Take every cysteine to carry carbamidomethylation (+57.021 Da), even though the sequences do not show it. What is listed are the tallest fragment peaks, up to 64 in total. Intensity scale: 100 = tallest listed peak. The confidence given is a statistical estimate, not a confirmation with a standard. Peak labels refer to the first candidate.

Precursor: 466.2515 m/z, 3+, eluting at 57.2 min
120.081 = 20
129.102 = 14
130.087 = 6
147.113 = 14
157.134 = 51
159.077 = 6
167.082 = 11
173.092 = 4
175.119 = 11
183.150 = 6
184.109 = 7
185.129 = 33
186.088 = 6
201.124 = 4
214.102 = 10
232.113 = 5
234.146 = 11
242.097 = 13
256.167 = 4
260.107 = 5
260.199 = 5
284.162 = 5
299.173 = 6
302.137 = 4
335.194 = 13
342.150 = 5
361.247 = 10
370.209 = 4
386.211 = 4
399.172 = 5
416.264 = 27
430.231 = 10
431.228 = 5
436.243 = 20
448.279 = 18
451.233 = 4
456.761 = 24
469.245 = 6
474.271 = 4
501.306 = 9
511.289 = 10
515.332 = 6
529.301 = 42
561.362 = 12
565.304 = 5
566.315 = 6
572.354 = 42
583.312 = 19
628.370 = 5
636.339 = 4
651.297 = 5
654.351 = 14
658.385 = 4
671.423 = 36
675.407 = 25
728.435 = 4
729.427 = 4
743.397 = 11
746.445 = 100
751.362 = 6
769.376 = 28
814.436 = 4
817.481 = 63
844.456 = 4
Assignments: immonium F at 120.081 | y1-H2O at 129.102 | y1-NH3 at 130.087 | y1 at 147.113 | y2 at 234.146 | b3-NH3 at 284.162 | internal TAE at 302.137 | y3 at 335.194 | b4 at 430.231 | y4 at 436.243 | a5 at 501.306 | b5-H2O at 511.289 | b5 at 529.301 | y5-H2O at 565.304 | y5 at 583.312 | b6 at 628.370 | y6-H2O at 636.339 | y6 at 654.351 | b7 at 743.397 | y7-H2O at 751.362 | y7 at 769.376 | b8 at 814.436
Candidates:
1) KTAEVVDAFTTSK [0.99]
Modified residues: none; Elemental formula: C61H101N15O22; Calculated mass: 1395.7246 Da; Explained intensity: 31%; Protein: Probable serine protease HtrA1 (htrA1, O06291); Position in protein: 201-213; Measured neutral mass: 1395.733 Da; Residues the ladder does not order: K1-E4
Apparently also in the isolation window: LAANLSTIK (2+, m/z 465.79): b2 at 185.129 | b3 at 256.167 | y2 at 260.199 | y3 at 361.247 | b4 at 370.209 | y4 at 448.279 | y5 at 561.362 | y6 at 675.407 | y7 at 746.445 | y8 at 817.481

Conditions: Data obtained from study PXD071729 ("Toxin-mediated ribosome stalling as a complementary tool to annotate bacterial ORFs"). Sample: Mycobacterium tuberculosis H37Rv. Protease: trypsin. Instrument of acquisition: Orbitrap Eclipse.